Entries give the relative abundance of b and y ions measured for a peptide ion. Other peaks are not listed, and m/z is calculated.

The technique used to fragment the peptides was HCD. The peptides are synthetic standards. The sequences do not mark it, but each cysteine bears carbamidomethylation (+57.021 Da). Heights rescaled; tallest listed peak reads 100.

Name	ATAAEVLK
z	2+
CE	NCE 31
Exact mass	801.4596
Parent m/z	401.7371
m/z & height (%) & assignment \\
147.113 & 25 & y1 \\
173.092 & 39 & b2 \\
244.129 & 7 & b3 \\
260.197 & 33 & y2 \\
359.265 & 18 & y3 \\
366.219 & 4 & y7(2+) \\
488.308 & 15 & y4 \\
559.345 & 53 & y5 \\
630.382 & 100 & y6 \\
731.430 & 16 & y7 \\
END

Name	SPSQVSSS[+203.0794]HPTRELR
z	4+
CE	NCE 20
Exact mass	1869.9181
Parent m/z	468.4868
m/z & height (%) & assignment \\
185.092 & 85 & b2 \\
272.124 & 11 & b3 \\
288.203 & 39 & y2 \\
386.227 & 59 & y6(2+) \\
400.183 & 57 & b4 \\
454.757 & 17 & y7(2+) \\
499.251 & 72 & b5 \\
533.941 & 10 & y12(3+) \\
562.952 & 46 & y13(3+) \\
595.303 & 16 & y14(3+) \\
599.812 & 100 & y8(2+) \\
643.328 & 48 & y9(2+) \\
686.844 & 40 & y10(2+) \\
736.379 & 12 & y11(2+) \\
END

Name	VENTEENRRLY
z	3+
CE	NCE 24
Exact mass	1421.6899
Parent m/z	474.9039
m/z & height (%) & assignment \\
229.118 & 16 & b2 \\
361.209 & 1 & y5(2+) \\
490.251 & 2 & y7(2+) \\
540.775 & 7 & y8(2+) \\
597.797 & 100 & y9(2+) \\
662.318 & 64 & y10(2+) \\
END

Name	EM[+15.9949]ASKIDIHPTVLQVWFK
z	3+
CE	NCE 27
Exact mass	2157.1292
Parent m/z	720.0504
m/z & height (%) & assignment \\
147.113 & 38 & y1 \\
277.085 & 10 & b2 \\
294.181 & 36 & y2 \\
480.261 & 14 & y3 \\
521.255 & 29 & b9(2+) \\
559.324 & 79 & y9(2+) \\
579.329 & 7 & y4 \\
620.306 & 10 & b11(2+) \\
627.853 & 7 & y10(2+) \\
684.395 & 62 & y11(2+) \\
726.382 & 10 & b13(2+) \\
741.909 & 7 & y12(2+) \\
790.411 & 19 & b14(2+) \\
791.360 & 40 & b7 \\
798.451 & 12 & y13(2+) \\
820.472 & 12 & y6 \\
839.945 & 24 & b15(2+) \\
862.498 & 14 & y14(2+) \\
906.014 & 26 & y15(2+) \\
919.540 & 19 & y7 \\
932.985 & 12 & b16(2+) \\
941.533 & 29 & y16(2+) \\
1020.588 & 12 & y8 \\
1041.503 & 29 & b9 \\
1117.641 & 100 & y9 \\
END

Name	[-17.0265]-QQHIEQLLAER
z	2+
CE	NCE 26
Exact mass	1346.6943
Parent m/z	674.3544
m/z & height (%) & assignment \\
175.119 & 16 & y1 \\
240.098 & 2 & b2 \\
304.162 & 10 & y2 \\
375.199 & 34 & y3 \\
377.157 & 85 & b3 \\
488.283 & 26 & y4 \\
490.241 & 60 & b4 \\
554.809 & 70 & y9(2+) \\
601.367 & 23 & y5 \\
619.283 & 28 & b5 \\
729.425 & 34 & y6 \\
747.342 & 20 & b6 \\
858.468 & 100 & y7 \\
860.426 & 19 & b7 \\
971.552 & 37 & y8 \\
973.510 & 13 & b8 \\
1044.547 & 5 & b9 \\
1108.611 & 3 & y9 \\
1173.590 & 5 & b10 \\
END

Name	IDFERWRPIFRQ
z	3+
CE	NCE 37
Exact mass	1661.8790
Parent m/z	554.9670
m/z & height (%) & assignment \\
147.076 & 35 & y1 \\
229.118 & 25 & b2 \\
303.178 & 5 & y2 \\
330.695 & 7 & y5(2+) \\
408.746 & 8 & y6(2+) \\
450.246 & 15 & y3 \\
501.785 & 18 & y7(2+) \\
502.259 & 43 & b7(2+) \\
563.330 & 13 & y4 \\
607.327 & 12 & b9(2+) \\
644.357 & 5 & y9(2+) \\
660.383 & 100 & y5 \\
680.862 & 15 & b10(2+) \\
717.891 & 7 & y10(2+) \\
775.405 & 15 & y11(2+) \\
END

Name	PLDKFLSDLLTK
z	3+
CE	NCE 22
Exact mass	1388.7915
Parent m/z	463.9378
m/z & height (%) & assignment \\
147.113 & 19 & y1 \\
211.144 & 17 & b2 \\
227.637 & 1 & b4(2+) \\
237.668 & 1 & y4(2+) \\
248.160 & 18 & y2 \\
301.171 & 11 & b5(2+) \\
326.171 & 4 & b3 \\
338.697 & 5 & y6(2+) \\
357.713 & 39 & b6(2+) \\
361.245 & 12 & y3 \\
395.239 & 5 & y7(2+) \\
401.229 & 8 & b7(2+) \\
454.266 & 12 & b4 \\
458.742 & 31 & b8(2+) \\
468.774 & 5 & y8(2+) \\
474.329 & 20 & y4 \\
515.284 & 19 & b9(2+) \\
532.821 & 9 & y9(2+) \\
571.826 & 9 & b10(2+) \\
589.356 & 22 & y5 \\
590.335 & 100 & y10(2+) \\
601.334 & 7 & b5 \\
622.350 & 9 & b11(2+) \\
646.877 & 99 & y11(2+) \\
676.388 & 65 & y6 \\
714.419 & 5 & b6 \\
789.472 & 15 & y7 \\
801.451 & 1 & b7 \\
916.477 & 3 & b8 \\
936.540 & 9 & y8 \\
1029.562 & 6 & b9 \\
END

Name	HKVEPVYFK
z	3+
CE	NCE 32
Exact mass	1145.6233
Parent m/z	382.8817
m/z & height (%) & assignment \\
147.113 & 80 & y1 \\
247.640 & 6 & b4(2+) \\
266.161 & 35 & b2 \\
294.181 & 100 & y2 \\
296.166 & 72 & b5(2+) \\
327.186 & 22 & y5(2+) \\
345.700 & 14 & b6(2+) \\
365.230 & 18 & b3 \\
427.232 & 2 & b7(2+) \\
457.245 & 91 & y3 \\
494.272 & 37 & b4 \\
556.313 & 29 & y4 \\
591.325 & 2 & b5 \\
653.366 & 23 & y5 \\
690.393 & 8 & b6 \\
853.457 & 3 & b7 \\
END

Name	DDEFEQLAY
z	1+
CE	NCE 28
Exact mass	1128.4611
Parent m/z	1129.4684
m/z & height (%) & assignment \\
182.081 & 7 & y1 \\
231.061 & 17 & b2 \\
253.118 & 10 & y2 \\
360.104 & 100 & b3 \\
366.202 & 3 & y3 \\
494.261 & 14 & y4 \\
507.172 & 72 & b4 \\
623.304 & 1 & y5 \\
636.215 & 80 & b5 \\
764.273 & 65 & b6 \\
877.357 & 89 & b7 \\
948.395 & 24 & b8 \\
END

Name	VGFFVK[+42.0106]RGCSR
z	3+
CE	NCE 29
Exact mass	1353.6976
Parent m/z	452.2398
m/z & height (%) & assignment \\
175.119 & 1 & y1 \\
304.166 & 1 & b3 \\
403.208 & 4 & y6(2+) \\
452.743 & 16 & y7(2+) \\
479.203 & 2 & y4 \\
526.277 & 30 & y8(2+) \\
599.811 & 29 & y9(2+) \\
628.322 & 100 & y10(2+) \\
END

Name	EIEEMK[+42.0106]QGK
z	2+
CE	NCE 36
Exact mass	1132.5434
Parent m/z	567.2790
m/z & height (%) & assignment \\
147.113 & 15 & y1 \\
204.134 & 50 & y2 \\
243.134 & 24 & b2 \\
317.173 & 6 & y5(2+) \\
332.193 & 72 & y3 \\
372.177 & 5 & b3 \\
502.298 & 100 & y4 \\
633.339 & 78 & y5 \\
762.381 & 66 & y6 \\
891.424 & 82 & y7 \\
1004.508 & 4 & y8 \\
END

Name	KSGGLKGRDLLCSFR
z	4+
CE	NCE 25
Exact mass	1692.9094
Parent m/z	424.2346
m/z & height (%) & assignment \\
285.129 & 10 & y4(2+) \\
322.187 & 5 & y2 \\
375.896 & 10 & b11(3+) \\
409.219 & 38 & y3 \\
417.892 & 10 & y10(3+) \\
443.261 & 5 & b5 \\
493.601 & 10 & y13(3+) \\
506.799 & 5 & b10(2+) \\
522.612 & 100 & y14(3+) \\
562.287 & 33 & y9(2+) \\
569.250 & 38 & y4 \\
626.335 & 10 & y10(2+) \\
END

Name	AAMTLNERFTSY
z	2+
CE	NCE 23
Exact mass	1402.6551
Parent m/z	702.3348
m/z & height (%) & assignment \\
143.081 & 10 & b2 \\
182.081 & 26 & y1 \\
269.113 & 80 & y2 \\
274.122 & 16 & b3 \\
370.161 & 12 & y3 \\
375.170 & 26 & b4 \\
444.224 & 3 & b8(2+) \\
488.254 & 16 & b5 \\
515.254 & 3 & y8(2+) \\
517.229 & 6 & y4 \\
517.758 & 3 & b9(2+) \\
565.777 & 10 & y9(2+) \\
568.282 & 16 & b10(2+) \\
602.297 & 4 & b6 \\
611.798 & 20 & b11(2+) \\
631.298 & 43 & y10(2+) \\
666.816 & 6 & y11(2+) \\
673.330 & 20 & y5 \\
731.339 & 3 & b7 \\
802.373 & 25 & y6 \\
887.440 & 16 & b8 \\
916.416 & 100 & y7 \\
1029.500 & 59 & y8 \\
1034.509 & 19 & b9 \\
1130.548 & 64 & y9 \\
1135.556 & 54 & b10 \\
1222.589 & 13 & b11 \\
1261.588 & 17 & y10 \\
END

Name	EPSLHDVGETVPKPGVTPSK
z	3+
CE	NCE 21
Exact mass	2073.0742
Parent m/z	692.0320
m/z & height (%) & assignment \\
147.113 & 9 & y1 \\
331.198 & 28 & y3 \\
343.198 & 9 & y7(2+) \\
427.219 & 16 & b4 \\
455.771 & 96 & y9(2+) \\
533.246 & 21 & b10(2+) \\
555.830 & 49 & y11(2+) \\
582.780 & 16 & b11(2+) \\
648.862 & 9 & y13(2+) \\
679.305 & 11 & b6 \\
685.388 & 70 & y7 \\
698.396 & 26 & y14(2+) \\
755.909 & 39 & y15(2+) \\
778.373 & 9 & b7 \\
824.439 & 86 & y16(2+) \\
872.449 & 14 & b17(2+) \\
910.536 & 100 & y9 \\
924.497 & 35 & y18(2+) \\
1065.485 & 12 & b10 \\
1164.553 & 28 & b11 \\
END